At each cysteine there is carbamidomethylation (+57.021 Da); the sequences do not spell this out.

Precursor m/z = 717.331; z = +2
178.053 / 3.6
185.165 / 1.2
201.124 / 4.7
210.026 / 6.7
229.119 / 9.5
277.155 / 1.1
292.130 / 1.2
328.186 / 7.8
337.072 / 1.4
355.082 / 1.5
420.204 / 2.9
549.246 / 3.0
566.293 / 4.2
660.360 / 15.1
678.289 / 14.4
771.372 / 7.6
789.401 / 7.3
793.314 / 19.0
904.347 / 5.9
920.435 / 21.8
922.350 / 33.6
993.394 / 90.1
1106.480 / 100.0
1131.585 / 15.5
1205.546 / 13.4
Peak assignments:
1106.480 y(9)
993.394 y(8)
922.350 y(7)
793.314 y(6)
678.289 y(5)
1205.546 y(10)
229.119 b(2)
328.186 b(3)
904.347 y(7)-H2O
201.124 a(2)
549.246 y(4)
420.204 y(3)
Candidate: DLVLAEDEEMNR
Conf.: 99%
PTMs: none
Chemical formula: C58H96N16O24S
Calculated mass: 1432.6504 Da
Bond coverage: 8 of 11
Measured neutral mass: 1432.647 Da

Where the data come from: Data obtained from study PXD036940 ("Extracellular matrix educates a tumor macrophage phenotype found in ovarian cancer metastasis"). In terms of species, the sample is from Homo sapiens. The proteins were cleaved with trypsin. The instrument used was Q Exactive.